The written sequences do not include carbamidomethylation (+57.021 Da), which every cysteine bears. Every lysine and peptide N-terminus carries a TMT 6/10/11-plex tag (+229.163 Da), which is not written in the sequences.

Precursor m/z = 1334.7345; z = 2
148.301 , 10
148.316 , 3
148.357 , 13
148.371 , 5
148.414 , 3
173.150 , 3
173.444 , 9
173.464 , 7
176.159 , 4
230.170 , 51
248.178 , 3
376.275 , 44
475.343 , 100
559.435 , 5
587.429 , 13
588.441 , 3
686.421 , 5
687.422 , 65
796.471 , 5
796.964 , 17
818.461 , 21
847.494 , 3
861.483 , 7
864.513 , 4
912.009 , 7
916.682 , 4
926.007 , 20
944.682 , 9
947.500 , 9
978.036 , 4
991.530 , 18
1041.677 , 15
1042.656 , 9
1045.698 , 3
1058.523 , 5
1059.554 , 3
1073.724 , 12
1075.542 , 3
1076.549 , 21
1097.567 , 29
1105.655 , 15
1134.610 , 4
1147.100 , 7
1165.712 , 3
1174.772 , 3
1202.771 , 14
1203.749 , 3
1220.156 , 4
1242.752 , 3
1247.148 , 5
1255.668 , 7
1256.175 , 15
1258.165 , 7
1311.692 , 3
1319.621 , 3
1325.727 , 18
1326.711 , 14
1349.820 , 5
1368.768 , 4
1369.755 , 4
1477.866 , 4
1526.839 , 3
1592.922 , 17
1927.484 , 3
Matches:
  KKEEFQDEEMPDVK [0.99]
Elemental formula: C107[13C]16H198N22[15N]4O36S
Calculated mass: 2667.4601 Da
Mass error: -2.1 ppm
Intensity explained: 69%
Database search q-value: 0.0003
Observed mass: 2667.454 Da
Residues whose order the peaks leave open: Q6-D7, P11-D12
Explained peaks:
* 230.170 = tag ion
* 376.275 = y1
* 475.343 = y2
* 559.435 = a1
* 587.429 = b1
* 687.422 = y4
* 796.964 = b7^2
* 818.461 = y5
* 861.483 = b8^2
* 916.682 = a2
* 926.007 = b9^2
* 944.682 = b2
* 947.500 = y6
* 991.530 = b10^2
* 1073.724 = b3
* 1076.549 = y7
* 1097.567 = b12^2
* 1147.100 = b13^2
* 1174.772 = a4
* 1202.771 = b4
* 1319.621 = y9
* 1325.727 = p-18^2
* 1592.922 = b7

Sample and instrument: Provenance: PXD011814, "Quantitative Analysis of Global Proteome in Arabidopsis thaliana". The biological source of the sample is Arabidopsis thaliana. Liquid nitrogen grinding, urea lysis, TCA precipitation, trypsin digestion, TMT 6-plex labelling, high pH RP-HPLC into 18 fractions, nanoLC-MS/MS on Q Exactive with EASY-nLC 1000. Experimental condition: material: seedling. The digesting enzyme was trypsin. MS/MS on Q Exactive, fragmentation by HCD.